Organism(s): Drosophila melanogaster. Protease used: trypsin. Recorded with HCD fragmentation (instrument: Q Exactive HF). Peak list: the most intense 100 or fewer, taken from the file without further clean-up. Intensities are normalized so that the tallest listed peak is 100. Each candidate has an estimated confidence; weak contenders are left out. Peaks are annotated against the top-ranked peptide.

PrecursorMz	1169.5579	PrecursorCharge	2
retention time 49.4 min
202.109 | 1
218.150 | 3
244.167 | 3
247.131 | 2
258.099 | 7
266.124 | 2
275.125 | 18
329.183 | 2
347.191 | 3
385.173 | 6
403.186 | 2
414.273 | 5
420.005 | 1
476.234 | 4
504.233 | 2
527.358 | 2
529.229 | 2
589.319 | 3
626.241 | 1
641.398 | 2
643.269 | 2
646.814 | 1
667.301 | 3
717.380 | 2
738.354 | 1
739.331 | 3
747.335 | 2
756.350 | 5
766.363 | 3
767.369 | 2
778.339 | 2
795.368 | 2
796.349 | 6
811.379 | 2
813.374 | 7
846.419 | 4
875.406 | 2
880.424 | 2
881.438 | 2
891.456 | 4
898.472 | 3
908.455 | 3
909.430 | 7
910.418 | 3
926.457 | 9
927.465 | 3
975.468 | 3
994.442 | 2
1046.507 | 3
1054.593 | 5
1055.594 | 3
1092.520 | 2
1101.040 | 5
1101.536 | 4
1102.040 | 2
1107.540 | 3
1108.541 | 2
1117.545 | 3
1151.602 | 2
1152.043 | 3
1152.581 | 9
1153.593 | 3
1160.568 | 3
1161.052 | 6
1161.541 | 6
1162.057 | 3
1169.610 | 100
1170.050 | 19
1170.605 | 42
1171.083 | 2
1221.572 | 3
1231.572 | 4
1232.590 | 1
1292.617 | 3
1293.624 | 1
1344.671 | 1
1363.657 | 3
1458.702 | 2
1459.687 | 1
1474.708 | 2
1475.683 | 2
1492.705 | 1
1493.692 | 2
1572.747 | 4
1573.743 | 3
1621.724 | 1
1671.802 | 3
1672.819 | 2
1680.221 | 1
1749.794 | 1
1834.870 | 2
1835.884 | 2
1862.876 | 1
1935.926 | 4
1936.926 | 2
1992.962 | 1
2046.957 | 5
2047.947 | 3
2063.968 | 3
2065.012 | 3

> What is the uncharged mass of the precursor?
2337.101 Da, from (m/z − 1.00728) × 2.

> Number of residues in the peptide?
Length: 20 residues.

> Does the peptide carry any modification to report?
Nope.

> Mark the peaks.
y2 +AK 218.150 | y3 +E 347.191 | y4 +E 476.234 | y5 +L 589.319 | y6 +Q 717.380 | y7 +E 846.419 | y8 +E 975.468 | y9 +A 1046.507 | y10 +A 1117.545 | y11 +N 1231.572 | y12 +L 1344.671 | y13 +N 1458.702 | y14 +N 1572.747 | y15 +V 1671.802 | y16 +Y 1834.870 | y17 +T 1935.926 | y18 +Q 2063.968 | y19 2+ +H 1101.040 | b2 +HH 275.125 | b3 +Q 403.186 | b4 +T 504.233 | b5 +Y 667.301 | b6 +V 766.363 | b8 +NN 994.442 | b9 +L 1107.540 | b10 +N 1221.572 | b11 +A 1292.617 | b11 2+ 646.814 | b12 +A 1363.657 | b13 +E 1492.705 | b14 +E 1621.724 | b14 2+ 811.379 | b15 +Q 1749.794 | b15 2+ 875.406 | b16 +L 1862.876 | y3-H2O 329.183 | y16-NH3 2+ 909.430 | y18-NH3 2046.957 | y19-NH3 2+ 1092.520 | b3-H2O 385.173 | b13-H2O 1474.708 | b13-NH3 1475.683 | a2 247.131 | prec-H2O 2+ 1160.568 | prec-NH3 2+ 1161.052 | int HQ 266.124 | b6 isotope 767.369 | y19 2+ isotope 1101.536 | y19 2+ 2nd isotope 1102.040 | b9 isotope 1108.541 | b11 isotope 1293.624 | y14 isotope 1573.743 | y15 isotope 1672.819 | y16 isotope 1835.884 | y17 isotope 1936.926 | y18-NH3 isotope 2047.947

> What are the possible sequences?
HHQTYVNNLNAAEEQLEEAK - 0.99

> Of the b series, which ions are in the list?
b2, b3, b4, b5, b6, b8, b9, b10, b11, b12, b13, b14, b15 and b16.

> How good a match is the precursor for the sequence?
A theoretical m/z of 1169.5566 puts the error at +1.2 ppm.

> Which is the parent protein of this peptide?
Superoxide dismutase [Mn], mitochondrial (Sod2, Q00637), residues 47 to 66.

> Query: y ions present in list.
y2, y3, y4, y5, y6, y7, y8, y9, y10, y11, y12, y13, y14, y15, y16, y17, y18 and y19.